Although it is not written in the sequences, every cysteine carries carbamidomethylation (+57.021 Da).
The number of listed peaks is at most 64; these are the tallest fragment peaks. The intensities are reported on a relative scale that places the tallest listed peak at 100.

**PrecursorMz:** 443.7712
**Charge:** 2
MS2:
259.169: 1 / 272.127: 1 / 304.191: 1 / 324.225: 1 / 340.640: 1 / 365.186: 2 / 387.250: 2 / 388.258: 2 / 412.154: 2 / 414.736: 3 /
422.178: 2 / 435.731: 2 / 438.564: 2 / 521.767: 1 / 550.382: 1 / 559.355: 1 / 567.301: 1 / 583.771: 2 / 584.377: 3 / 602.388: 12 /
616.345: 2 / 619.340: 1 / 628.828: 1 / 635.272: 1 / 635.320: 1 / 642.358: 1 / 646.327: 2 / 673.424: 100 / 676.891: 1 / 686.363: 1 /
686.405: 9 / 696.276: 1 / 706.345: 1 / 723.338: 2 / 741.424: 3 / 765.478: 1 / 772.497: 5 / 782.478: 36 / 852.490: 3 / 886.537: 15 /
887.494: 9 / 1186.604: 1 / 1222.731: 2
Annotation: 388.26 = y3, 602.39 = y4, 673.42 = y5, 772.50 = y6, 584.38 = y4-H2O, 886.54 = p
Putative IDs: {"NVAK(+86.04)LQK": 0.75, "NVAKLQK(+86.04)": 0.15}
The peaks do not settle the modification site.
Observed mass: 885.528 Da

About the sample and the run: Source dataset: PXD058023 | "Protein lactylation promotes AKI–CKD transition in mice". Species: Mus musculus. Kidney tissue ground in liquid nitrogen and lysed in 8 M urea with deacetylase inhibitors (NAM, TSA). Proteins reduced with DTT, alkylated with iodoacetamide and digested with trypsin. Lactyl-lysine peptides enriched, analysed by LC-MS/MS on a timsTOF Pro. Sample conditions: material: kidney. The digest was prepared with trypsin. Which instrument? timsTOF Pro. The software merged each recognised isotope cluster into one peak at charge 1.